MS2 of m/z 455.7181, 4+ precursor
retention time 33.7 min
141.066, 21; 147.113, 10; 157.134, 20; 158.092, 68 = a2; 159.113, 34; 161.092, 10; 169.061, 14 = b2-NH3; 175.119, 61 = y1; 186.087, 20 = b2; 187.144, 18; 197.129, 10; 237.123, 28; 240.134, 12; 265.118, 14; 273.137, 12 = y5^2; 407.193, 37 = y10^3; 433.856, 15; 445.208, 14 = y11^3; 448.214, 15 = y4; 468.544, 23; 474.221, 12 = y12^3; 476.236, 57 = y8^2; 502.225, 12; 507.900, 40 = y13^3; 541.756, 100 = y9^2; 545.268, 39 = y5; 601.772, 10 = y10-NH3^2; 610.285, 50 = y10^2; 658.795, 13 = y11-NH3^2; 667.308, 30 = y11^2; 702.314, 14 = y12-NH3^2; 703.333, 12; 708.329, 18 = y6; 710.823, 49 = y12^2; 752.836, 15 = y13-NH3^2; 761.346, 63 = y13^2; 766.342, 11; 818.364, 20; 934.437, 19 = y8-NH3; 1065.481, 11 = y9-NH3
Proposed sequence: NAITSNHMSRYPSGER (0.99)
Precursor mass error: +0.1 ppm
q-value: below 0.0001
From protein: Complement factor H (CFH, F6ZQ77)
Precursor neutral mass: 1818.843 Da
Stretches of unproven order: N1-A2, S9-R10, S13-E15

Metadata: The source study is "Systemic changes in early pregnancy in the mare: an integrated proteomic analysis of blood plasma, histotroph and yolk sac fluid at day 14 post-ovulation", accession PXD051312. The sample originates from Equus caballus. The enzyme used for digestion was trypsin. Fragmentation used: HCD.